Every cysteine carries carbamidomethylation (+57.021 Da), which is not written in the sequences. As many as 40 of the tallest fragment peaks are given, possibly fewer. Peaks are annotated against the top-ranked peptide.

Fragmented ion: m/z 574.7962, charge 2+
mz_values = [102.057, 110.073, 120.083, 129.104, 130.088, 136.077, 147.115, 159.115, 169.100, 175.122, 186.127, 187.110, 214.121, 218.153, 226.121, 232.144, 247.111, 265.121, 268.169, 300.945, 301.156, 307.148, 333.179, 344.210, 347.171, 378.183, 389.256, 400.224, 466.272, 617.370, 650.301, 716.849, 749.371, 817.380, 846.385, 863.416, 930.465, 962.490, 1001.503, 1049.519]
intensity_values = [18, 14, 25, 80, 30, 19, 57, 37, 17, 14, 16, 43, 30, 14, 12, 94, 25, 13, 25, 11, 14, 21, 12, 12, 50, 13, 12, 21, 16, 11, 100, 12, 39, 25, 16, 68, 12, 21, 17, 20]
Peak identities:
- 147.115: y1 +K
- 307.148: y2 +C
- 378.183: y3 +A
- 650.301: y6 +GNT
- 749.371: y7 +V
- 863.416: y8 +N
- 962.490: y9 +V
- 1049.519: y10 +S
- 187.110: b2 +VS
- 400.224: b4 +VN
- 129.104: y1-18
- 130.088: y1-17
- 846.385: y8-17
- 169.100: b2-18
- 268.169: b3-18
- 159.115: a2
- 186.127: int(VN-28)
- 214.121: int(VN)
- 301.156: int(SVN)
Proposed peptides: {"VSVNVGNTACK": 0.99}
Mods: only the fixed ones; Monoisotopic mass: 1147.5656 Da; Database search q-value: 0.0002; Protein match: DNA alkylation repair protein (RAK27_04515, A0AAW9K033); Protein positions: 200-210; Taxon: Carnobacterium maltaromaticum; Measured neutral mass: 1147.578 Da

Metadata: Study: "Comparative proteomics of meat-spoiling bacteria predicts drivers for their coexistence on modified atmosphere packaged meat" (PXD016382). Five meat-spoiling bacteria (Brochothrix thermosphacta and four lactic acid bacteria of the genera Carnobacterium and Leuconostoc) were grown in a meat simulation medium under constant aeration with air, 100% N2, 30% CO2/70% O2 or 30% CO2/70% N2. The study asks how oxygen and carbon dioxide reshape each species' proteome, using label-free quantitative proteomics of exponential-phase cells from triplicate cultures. Recorded for this sample: material: bacterial cells; medium: meat simulation medium; time: exponential growth phase. The proteins underwent trypsin digestion. The measurements used Q Exactive HF-X as the mass spectrometer and HCD for fragmentation.